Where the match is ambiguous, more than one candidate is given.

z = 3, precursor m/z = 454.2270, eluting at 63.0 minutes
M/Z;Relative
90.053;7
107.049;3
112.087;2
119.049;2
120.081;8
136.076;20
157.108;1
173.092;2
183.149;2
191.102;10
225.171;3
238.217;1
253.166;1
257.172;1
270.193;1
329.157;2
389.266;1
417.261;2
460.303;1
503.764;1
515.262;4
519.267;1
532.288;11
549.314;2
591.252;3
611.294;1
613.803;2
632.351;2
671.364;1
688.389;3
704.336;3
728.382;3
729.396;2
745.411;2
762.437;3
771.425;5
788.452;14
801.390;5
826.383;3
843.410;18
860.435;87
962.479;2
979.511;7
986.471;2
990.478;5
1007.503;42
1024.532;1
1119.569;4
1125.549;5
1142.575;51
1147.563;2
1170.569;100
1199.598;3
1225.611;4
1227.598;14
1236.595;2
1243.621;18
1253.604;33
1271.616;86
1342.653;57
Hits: {"RLFDRGDFYTA": "very high"}
Modifications: none
Theoretical neutral mass: 1359.6571 Da
Mass error: +1.5 ppm
Bonds covered: 9 of 10
Species: Homo sapiens
Labelled peaks:
1170.569 → b9
860.435 → b7
1271.616 → b10
1142.575 → a9
1007.503 → b8
1253.604 → b10-18
136.076 → immonium Y
843.410 → b7-17
1243.621 → a10
532.288 → b4
191.102 → y2
120.081 → immonium F
90.053 → y1
979.511 → a8
990.478 → b8-17
515.262 → b4-17
728.382 → b6-17
688.389 → b5
329.157 → internal-DRG
417.261 → b3
173.092 → y2-18
745.411 → b6
112.087 → immonium R-17
671.364 → b5-17
270.193 → b2
253.166 → b2-17
389.266 → a3

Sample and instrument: The sample originates from Homo sapiens. Experimental condition: run type: fraction series; strain: SK-N-MC expressing HLA-A*02:01; material: cells; health: Ewing sarcoma; treatment: untreated; extract: HLA class I peptides (bb7.2 immunoprecipitation); fraction: 1. The spectra come from peptides that were not subjected to protease digestion. Mass spectrometer used: Orbitrap Fusion.